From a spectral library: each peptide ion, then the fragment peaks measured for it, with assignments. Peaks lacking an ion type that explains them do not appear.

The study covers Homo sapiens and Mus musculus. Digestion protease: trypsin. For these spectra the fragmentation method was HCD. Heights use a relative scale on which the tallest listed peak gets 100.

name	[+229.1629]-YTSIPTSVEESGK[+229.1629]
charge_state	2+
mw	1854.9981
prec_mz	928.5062
# mass/charge  Relative  ion
136.076  3  Imm-Y
199.108  3  internal PT
230.170  100  tag ion
268.129  5  internal PTS-H2O
286.142  3  internal PTS
358.268  3  y1-H2O
365.238  18  a1
376.275  17  y1
393.233  32  b1
433.297  11  y2
466.285  7  a2
494.281  23  b2
520.329  23  y3
553.317  17  a3
563.304  19  b3-H2O
581.312  81  b3
649.370  17  y4
666.400  25  a4
676.384  12  b4-H2O
694.396  32  b4
778.413  14  y5
877.489  4  y6
919.499  3  precursor-H2O 2+
919.998  5  precursor-NH3 2+
964.512  8  y7
965.511  8  y7 iso1
1144.595  6  y9-H2O
1145.598  8  y9-H2O iso1
1162.610  31  y9
$$$$
Certainty: confident

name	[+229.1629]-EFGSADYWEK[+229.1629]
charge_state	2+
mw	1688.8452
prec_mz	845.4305
# mass/charge  Relative  ion
120.080  2  Imm-F
136.075  4  Imm-Y
159.091  4  Imm-W
230.170  100  tag ion
331.217  24  a1
359.212  40  b1
376.275  50  y1
478.286  6  a2
487.309  3  y2-H2O
505.317  23  y2
506.282  14  b2
563.300  10  b3
622.335  5  a4
650.333  11  b4
691.393  18  y3
693.374  5  a5
703.361  3  b5-H2O
721.366  6  b5
818.398  2  b6-H2O
819.409  2  b6-H2O iso1
836.395  58  b6
836.918  2  precursor-NH3 2+
854.453  30  y4
969.482  6  y5
999.451  18  b7
1040.523  5  y6
1127.540  4  y7
1157.533  7  a8
1184.561  10  y8
1185.530  9  b8
1314.571  8  b9
1331.630  12  y9
$$$$
Certainty: confident

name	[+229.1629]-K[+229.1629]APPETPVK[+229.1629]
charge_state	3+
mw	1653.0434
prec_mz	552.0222
# mass/charge  Relative  ion
230.169  100  tag ion
286.701  8  y3 2+
294.217  17  b1 2+
329.735  27  b2 2+
376.274  52  y1
378.263  11  b3 2+
475.343  11  y2
491.308  22  b5 2+
498.800  8  y7 2+
499.298  10  y7 2+ iso1
541.832  11  b6 2+
572.395  44  y3
587.426  18  b1
630.465  5  a2
658.461  13  b2
673.438  10  y4
899.538  13  y6
996.590  9  y7
997.593  9  y7 iso1
$$$$
Certainty: confident